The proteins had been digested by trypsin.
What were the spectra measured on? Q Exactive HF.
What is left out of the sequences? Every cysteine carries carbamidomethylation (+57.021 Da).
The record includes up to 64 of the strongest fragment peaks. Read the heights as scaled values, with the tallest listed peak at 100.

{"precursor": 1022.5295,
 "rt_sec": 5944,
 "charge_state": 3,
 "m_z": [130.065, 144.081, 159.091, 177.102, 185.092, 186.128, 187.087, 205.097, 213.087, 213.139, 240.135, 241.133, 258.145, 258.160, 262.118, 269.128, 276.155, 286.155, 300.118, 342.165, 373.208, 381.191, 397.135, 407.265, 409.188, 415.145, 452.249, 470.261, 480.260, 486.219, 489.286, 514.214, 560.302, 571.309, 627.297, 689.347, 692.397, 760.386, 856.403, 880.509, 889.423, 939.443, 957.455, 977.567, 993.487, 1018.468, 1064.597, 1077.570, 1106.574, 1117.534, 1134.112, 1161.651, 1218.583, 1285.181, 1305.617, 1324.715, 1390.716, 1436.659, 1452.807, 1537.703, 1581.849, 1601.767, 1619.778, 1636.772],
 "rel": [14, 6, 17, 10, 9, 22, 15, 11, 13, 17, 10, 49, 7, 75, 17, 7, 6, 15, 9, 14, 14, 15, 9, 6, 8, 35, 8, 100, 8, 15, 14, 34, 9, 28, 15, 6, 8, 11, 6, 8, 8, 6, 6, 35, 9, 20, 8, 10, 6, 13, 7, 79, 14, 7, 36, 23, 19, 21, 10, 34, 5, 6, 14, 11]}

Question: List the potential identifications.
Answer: WVPDSDVITQTLEEKYPSPPLVTPPEK, 99%

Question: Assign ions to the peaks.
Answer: y2 at 276.155 | y3 at 373.208 | y4 at 470.261 | y5 at 571.309 | y8 at 880.509 | y9 at 977.567 | y9^2+ at 489.286 | y10 at 1064.597 | y11 at 1161.651 | y12 at 1324.715 | y13 at 1452.807 | y14 at 1581.849 | y19^2+ at 1077.570 | y20^2+ at 1134.112 | y25^2+ at 1390.716 | b2 at 286.155 | y2-18 at 258.145 | y4-18 at 452.249 | a2 at 258.160 | int(PS) at 185.092 | int(PD) at 213.087 | int(PDS) at 300.118 | int(PPLV) at 407.265 | int(PDSD) at 415.145 | int(PDSDV) at 514.214 | int(PDSDVI) at 627.297 | Imm-W at 159.091
Apparently also in the isolation window: GFGFVTMSTVEEAENAVEK, charge 2, m/z 1022.98; its peaks: b2 at 205.097 | b3 at 262.118 | b4 at 409.188 | y5 at 560.302 | y6 at 689.347 | y7 at 760.386 | y8 at 889.423 | y9 at 1018.468 | y10 at 1117.534 | y11 at 1218.583 | y12 at 1305.617 | y13 at 1436.659 | y14 at 1537.703 | y15 at 1636.772